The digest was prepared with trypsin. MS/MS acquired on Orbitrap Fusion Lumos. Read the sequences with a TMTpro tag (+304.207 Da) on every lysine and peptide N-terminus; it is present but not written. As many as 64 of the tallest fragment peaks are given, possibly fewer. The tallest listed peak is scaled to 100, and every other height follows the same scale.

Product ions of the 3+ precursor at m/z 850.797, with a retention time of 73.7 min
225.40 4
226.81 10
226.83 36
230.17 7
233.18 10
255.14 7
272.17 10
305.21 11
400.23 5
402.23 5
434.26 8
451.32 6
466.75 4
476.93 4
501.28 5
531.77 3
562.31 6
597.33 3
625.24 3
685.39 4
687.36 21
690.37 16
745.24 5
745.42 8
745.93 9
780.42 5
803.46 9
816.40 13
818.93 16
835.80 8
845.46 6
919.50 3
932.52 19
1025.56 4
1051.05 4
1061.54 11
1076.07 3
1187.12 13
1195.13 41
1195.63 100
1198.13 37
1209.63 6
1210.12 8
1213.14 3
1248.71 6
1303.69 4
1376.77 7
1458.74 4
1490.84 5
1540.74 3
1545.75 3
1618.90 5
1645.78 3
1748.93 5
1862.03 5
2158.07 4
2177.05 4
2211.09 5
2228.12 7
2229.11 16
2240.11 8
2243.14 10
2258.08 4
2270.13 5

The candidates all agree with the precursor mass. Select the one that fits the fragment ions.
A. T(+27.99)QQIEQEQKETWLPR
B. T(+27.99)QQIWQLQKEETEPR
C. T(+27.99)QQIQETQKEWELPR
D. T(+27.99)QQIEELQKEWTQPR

Option D: T(+27.99)QQIEELQKEWTQPR.

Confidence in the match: good, 90%
Interpreted peaks:
- 255.14: y2-17
- 272.17: y2
- 305.21: intact tag
- 400.23: y3
- 434.26: b1
- 501.28: y4
- 562.31: b2
- 687.36: y5
- 690.37: b3
- 745.42: y9^2
- 745.93: y9^2+i
- 803.46: b4
- 816.40: y6
- 1025.56: b11^2
- 1061.54: b6
- 1076.07: b12^2
- 1248.71: y7
- 1376.77: y8
- 1618.90: y10